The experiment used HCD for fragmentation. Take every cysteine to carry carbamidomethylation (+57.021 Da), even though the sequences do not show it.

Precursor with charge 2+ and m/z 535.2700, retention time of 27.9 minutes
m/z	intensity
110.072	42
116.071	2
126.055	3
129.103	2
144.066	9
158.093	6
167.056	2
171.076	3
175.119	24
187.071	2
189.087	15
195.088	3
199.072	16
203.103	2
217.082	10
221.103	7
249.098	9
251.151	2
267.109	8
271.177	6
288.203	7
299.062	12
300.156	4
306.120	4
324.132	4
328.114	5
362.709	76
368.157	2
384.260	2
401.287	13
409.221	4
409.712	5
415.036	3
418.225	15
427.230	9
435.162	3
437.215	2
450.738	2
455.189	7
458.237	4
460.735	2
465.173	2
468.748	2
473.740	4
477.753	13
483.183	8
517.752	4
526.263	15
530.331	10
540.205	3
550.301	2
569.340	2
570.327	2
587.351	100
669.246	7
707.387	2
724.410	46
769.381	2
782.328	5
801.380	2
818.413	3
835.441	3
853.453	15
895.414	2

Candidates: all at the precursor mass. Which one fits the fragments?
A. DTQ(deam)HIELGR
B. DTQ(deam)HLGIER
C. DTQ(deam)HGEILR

C; DTQ(deam)HGEILR. b and y ions matched in the spectrum: 10 for A, 10 for B and 16 for C.

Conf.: near certain
Peak identities: y(5)+ 587.35, y(6)++ 362.71, y(6)+ 724.41, Imm-H 110.07, y(1)+ 175.12, b(2)-H2O+ 199.07, p-H2O++ 526.26, a(2)+ 189.09, y(7)+ 853.45, y(7)-H2O++ 418.23, y(8)++ 477.75, y(3)+ 401.29, y(4)+ 530.33, b(2)+ 217.08, y(7)++ 427.23, b(4)+ 483.18, Q(deam)H internal 267.11, b(6)+ 669.25, a(4)+ 455.19, y(2)+ 288.20, y(2)-NH3+ 271.18, y(1)-NH3+ 158.09, b(3)-H2O+ 328.11, b(7)+ 782.33, Q(deam)HG internal 324.13, GEI internal 300.16, HG internal 195.09, b(5)+ 540.21, y(7)-H2O+ 835.44, HGEI internal 437.22, b(4)-H2O+ 465.17, b(8)+ 895.41, TQ(deam)H internal 368.16, y(8)-H2O++ 468.75, y(5)-NH3+ 570.33, y(6)-NH3+ 707.39, GE internal 187.07, y(3)-NH3+ 384.26, y(5)-H2O+ 569.34